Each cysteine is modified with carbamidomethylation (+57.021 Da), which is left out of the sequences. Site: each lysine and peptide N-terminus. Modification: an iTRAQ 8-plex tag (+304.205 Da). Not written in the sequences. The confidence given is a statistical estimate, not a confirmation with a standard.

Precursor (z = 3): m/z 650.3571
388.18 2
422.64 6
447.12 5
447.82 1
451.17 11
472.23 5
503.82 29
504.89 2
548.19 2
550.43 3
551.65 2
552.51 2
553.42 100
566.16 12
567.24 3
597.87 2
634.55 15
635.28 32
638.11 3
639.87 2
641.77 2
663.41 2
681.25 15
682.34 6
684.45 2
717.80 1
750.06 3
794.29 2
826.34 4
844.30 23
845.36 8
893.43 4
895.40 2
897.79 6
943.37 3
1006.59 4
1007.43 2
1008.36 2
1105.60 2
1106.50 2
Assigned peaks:
553.42,b7²⁺
635.28,b8²⁺
503.82,b6²⁺
844.30,y4
681.25,y3
566.16,y2
451.17,y1
845.36,y4 isotope
682.34,y3 isotope
422.64,y4²⁺
447.12,b5²⁺
472.23,y5²⁺
826.34,y4-H2O
1006.59,b6
893.43,b5
943.37,y5
567.24,y2 isotope
1105.60,b7
794.29,b4
1007.43,b6 isotope
1106.50,b7 isotope
Best candidate: SLCEVLVYDDK (0.99)
Precursor error: +3.0 ppm
Bonds covered: 7 of 10
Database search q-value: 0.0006
Precursor neutral mass: 1948.049 Da
Residues the ladder does not order: S1-E4

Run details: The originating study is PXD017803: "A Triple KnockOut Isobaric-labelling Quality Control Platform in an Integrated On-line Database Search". The material is from Saccharomyces cerevisiae. Protease used: trypsin. The experiment used CID for fragmentation. Low-resolution MS/MS; allow 0.5 m/z on fragment masses.